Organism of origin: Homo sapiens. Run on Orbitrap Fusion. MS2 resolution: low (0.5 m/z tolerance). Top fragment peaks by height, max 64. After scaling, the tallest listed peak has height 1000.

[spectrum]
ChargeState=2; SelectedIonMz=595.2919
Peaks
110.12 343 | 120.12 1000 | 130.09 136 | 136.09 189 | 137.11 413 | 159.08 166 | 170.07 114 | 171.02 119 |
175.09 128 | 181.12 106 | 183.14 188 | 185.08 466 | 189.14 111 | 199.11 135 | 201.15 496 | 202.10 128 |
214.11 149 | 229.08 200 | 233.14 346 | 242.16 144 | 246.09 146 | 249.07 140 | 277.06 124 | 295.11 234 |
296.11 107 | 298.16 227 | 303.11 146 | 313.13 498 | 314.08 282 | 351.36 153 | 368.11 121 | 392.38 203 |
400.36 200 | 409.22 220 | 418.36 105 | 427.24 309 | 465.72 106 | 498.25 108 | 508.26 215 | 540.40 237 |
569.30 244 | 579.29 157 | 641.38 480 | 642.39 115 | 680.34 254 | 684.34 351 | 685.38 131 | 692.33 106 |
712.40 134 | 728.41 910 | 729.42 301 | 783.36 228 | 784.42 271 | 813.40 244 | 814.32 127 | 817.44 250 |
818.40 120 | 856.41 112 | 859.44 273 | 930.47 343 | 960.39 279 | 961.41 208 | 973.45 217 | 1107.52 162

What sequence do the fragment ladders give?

The neutral mass is 1188.569 Da for the 2+ precursor at m/z 595.2919.

The y ladder begins at 19.018 (water plus a proton) and is read from the C-terminus:
y? 185.08: +166.06 = a gap (residues unknown)
y? 427.24: +242.16 = a mass that would fit E + L/I, or K/Q + N
y? 540.40: +113.16 = L/I
y? 641.38: +100.98 = T
y? 728.41: +87.03 = S
y? 859.44: +131.03 = M
y? 973.45: +114.01 = N
Delta mass, final y ion to intact peptide (MH+): 216.13 = a mass that would fit D + T, or E + S

So far the sequence reads [216.13 Da]NMSTL[242.16 Da][166.06 Da], with masses in place of the unread parts. L stands for leucine or isoleucine, which have the same mass.

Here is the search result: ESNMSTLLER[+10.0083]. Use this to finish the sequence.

216.13 Da is ES, whose residues add up to 216.075.
242.16 Da is LE, whose residues add up to 242.127.
166.06 Da is R[+10.0083], whose residues add up to 166.109.
The whole peptide comes to 1188.568 Da, against 1188.569 measured.

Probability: 0.99
Peak assignments: 185.08 = y1, 427.24 = y3, 540.40 = y4, 641.38 = y5, 728.41 = y6, 859.44 = y7, 973.45 = y8, 409.22 = y3-H2O, 199.11 = b2-H2O, 313.13 = b3-H2O, 189.14 = a2, 303.11 = a3, 642.39 = y5 M+1, 729.42 = y6 M+1